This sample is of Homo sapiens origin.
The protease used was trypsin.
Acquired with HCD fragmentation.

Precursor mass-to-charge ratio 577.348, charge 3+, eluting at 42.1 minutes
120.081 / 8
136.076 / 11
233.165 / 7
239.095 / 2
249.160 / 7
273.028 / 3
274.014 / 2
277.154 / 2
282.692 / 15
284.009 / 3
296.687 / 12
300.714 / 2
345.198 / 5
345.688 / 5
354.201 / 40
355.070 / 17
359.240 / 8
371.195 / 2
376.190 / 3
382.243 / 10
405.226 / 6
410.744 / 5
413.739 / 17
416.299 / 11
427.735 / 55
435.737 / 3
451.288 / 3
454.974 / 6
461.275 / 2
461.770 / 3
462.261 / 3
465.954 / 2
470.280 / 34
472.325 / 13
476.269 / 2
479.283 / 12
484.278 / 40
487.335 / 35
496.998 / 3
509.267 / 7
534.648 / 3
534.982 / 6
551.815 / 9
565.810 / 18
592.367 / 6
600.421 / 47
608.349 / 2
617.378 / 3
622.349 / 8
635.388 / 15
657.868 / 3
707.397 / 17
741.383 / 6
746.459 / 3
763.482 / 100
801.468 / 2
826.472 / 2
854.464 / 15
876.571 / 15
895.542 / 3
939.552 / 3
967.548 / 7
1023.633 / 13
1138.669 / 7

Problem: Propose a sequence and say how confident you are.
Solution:
- KRGHIDFIYLALRK (prob. 0.99)

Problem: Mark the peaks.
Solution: 120.081 -> immonium F, 136.076 -> immonium Y, 249.160 -> IY-CO internal, 277.154 -> IY internal, 296.687 -> b5++, 300.714 -> y5++, 345.198 -> b6-H2O++, 345.688 -> b6-NH3++, 354.201 -> b6++, 376.190 -> IDF internal, 382.243 -> y6++, 416.299 -> y3, 427.735 -> b7++, 451.288 -> a4, 461.275 -> b4-H2O, 462.261 -> b4-NH3, 479.283 -> b4, 484.278 -> b8++, 487.335 -> y4, 534.648 -> y13+++, 565.810 -> b9++, 592.367 -> b5, 600.421 -> y5, 617.378 -> y10-H2O++, 622.349 -> b10++, 657.868 -> b11++, 707.397 -> b6, 746.459 -> y6-NH3, 763.482 -> y6, 801.468 -> y13++, 826.472 -> a7, 854.464 -> b7, 876.571 -> y7, 939.552 -> a8, 967.548 -> b8, 1023.633 -> y8, 1138.669 -> y9